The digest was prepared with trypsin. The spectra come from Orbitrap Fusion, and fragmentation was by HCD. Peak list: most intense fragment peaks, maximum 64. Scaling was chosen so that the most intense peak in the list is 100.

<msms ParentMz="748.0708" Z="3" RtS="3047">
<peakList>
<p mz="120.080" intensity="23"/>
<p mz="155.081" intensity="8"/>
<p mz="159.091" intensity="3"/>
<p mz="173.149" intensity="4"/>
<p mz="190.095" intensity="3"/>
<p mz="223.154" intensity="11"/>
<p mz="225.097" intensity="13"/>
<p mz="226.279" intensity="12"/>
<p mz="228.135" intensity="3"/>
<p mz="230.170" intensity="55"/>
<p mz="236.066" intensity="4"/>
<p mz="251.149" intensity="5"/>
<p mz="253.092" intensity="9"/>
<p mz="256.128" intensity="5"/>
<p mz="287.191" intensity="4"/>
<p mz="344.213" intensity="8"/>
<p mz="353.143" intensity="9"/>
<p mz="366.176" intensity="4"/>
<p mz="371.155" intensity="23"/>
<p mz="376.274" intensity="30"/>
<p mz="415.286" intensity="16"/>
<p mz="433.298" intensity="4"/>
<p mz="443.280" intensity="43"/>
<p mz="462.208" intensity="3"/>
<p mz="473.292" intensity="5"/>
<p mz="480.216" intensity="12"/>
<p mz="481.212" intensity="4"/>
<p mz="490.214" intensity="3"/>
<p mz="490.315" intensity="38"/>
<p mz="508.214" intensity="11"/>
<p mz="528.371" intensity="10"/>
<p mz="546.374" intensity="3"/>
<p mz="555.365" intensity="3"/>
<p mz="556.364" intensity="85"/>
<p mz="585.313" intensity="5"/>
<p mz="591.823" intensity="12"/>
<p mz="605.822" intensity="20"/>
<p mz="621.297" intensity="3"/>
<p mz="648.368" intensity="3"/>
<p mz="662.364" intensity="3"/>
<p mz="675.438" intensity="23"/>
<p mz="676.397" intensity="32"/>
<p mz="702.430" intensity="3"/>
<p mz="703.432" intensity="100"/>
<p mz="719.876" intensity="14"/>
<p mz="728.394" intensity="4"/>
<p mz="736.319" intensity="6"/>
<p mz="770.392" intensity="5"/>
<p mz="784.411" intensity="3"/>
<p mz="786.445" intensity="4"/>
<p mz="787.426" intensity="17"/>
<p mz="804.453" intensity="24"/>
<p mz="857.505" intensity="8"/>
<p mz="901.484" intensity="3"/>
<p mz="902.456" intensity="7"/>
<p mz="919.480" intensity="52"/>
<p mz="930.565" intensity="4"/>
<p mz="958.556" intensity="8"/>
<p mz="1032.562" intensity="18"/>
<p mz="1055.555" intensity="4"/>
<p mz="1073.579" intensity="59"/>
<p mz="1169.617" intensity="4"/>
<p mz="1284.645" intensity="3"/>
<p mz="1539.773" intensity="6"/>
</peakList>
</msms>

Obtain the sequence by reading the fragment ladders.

The precursor appears at m/z 748.0708 with charge 3+; its neutral mass is 2241.191 Da.

y series, C-terminal end first, starting from the mass of water plus a proton (19.018):
y1 376.274: +357.256 = K(+229.16)
y2 490.315: +114.041 = N
y3 676.397: +186.082 = W
y4 804.453: +128.056 = Q
y5 919.480: +115.027 = D
y6 1032.562: +113.082 = L/I
y7 1169.617: +137.055 = H
y8 1284.645: +115.028 = D
y? 1539.773: +255.128 = an open gap
Spacing between the final y ion and MH+: 702.42 = an open gap

b fragments, read from the N-terminus, starting with one proton (1.007):
b1 287.191: +286.184 = G with the terminal +229.16
b2 344.213: +57.022 = G
b3 443.280: +99.067 = V
b4 556.364: +113.084 = L/I
b5 703.432: +147.068 = F
b7 857.505: +154.073 = a gap (could be G + P, in either order)
b8 958.556: +101.051 = T
b9 1073.579: +115.023 = D

These steps get as far as [TMT6plex]-GGVLF[gap 154.073]TDHLDQWNK[TMT6plex], leaving the gaps open. L is written for L/I.

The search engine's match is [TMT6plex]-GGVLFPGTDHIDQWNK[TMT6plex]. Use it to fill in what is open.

154.073 Da is PG, whose residues add up to 154.074.
Whole peptide: calculated 2241.195 Da, measured 2241.191.

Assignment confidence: secure
Peak identities: 703.432 (b5); 556.364 (b4); 1073.579 (b9); 230.170 (tag ion); 919.480 (y5); 443.280 (b3); 490.315 (y2); 676.397 (y3); 376.274 (y1); 804.453 (y4); 675.438 (a5); 371.155 (internal PGTD); 120.080 (F immonium); 605.822 (b10^2); 1032.562 (y6); 787.426 (y4-NH3); 415.286 (a3); 719.876 (b12^2); 225.097 (internal DH-CO); 223.154 (internal HI-CO); 508.214 (internal PGTDH); 528.371 (a4); 253.092 (internal DH); 155.081 (internal PG); 344.213 (b2); 857.505 (b7); 958.556 (b8); 902.456 (y5-NH3); 1539.773 (y11); 251.149 (internal HI); 473.292 (y2-NH3); 770.392 (y11^2); 256.128 (internal PGT); 585.313 (y7^2); 366.176 (internal DHI); 1169.617 (y7); 786.445 (y4-H2O); 287.191 (b1); 662.364 (b11^2); 159.091 (W immonium); 1284.645 (y8); 621.297 (internal PGTDHI)